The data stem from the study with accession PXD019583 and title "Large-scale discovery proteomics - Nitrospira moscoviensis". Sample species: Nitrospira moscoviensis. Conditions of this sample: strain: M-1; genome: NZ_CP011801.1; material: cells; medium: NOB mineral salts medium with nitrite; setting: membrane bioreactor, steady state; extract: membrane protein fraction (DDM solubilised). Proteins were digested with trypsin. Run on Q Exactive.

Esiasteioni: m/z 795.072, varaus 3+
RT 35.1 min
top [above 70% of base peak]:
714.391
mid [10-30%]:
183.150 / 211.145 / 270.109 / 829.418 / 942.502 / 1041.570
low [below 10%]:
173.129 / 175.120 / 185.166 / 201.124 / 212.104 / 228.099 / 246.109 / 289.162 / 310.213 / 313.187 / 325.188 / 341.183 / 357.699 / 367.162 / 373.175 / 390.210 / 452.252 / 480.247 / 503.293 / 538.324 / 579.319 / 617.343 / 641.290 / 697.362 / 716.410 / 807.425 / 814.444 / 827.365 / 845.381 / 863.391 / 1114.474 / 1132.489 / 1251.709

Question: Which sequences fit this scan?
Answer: {"SASLGDGAGFPGDPIVLDPNITNR": "99%"}

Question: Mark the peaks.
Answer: 175.120 -> y1 | 289.162 -> y2 | 390.210 -> y3 | 503.293 -> y4 | 617.343 -> y5 | 714.391 -> y6 | 357.699 -> y6^2 | 829.418 -> y7 | 942.502 -> y8 | 1041.570 -> y9 | 1251.709 -> y11 | 246.109 -> b3 | 863.391 -> b10 | 1132.489 -> b13 | 697.362 -> y6-17 | 228.099 -> b3-18 | 341.183 -> b4-18 | 641.290 -> b8-18 | 845.381 -> b10-18 | 1114.474 -> b13-18 | 173.129 -> int. SL-28 | 183.150 -> int. PI-28 | 201.124 -> int. SL | 211.145 -> int. PI | 212.104 -> int. PN | 270.109 -> int. PGD | 310.213 -> int. PIV | 325.188 -> int. PNI | 367.162 -> int. PGDP | 373.175 -> int. SLGD | 480.247 -> int. PGDPI | 538.324 -> int. PIVLD | 579.319 -> int. PGDPIV

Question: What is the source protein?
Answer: Transporter (NITMOv2_1616, A0A0K2GAS0), residues 277 to 300.

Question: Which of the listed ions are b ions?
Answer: b3, b10 and b13.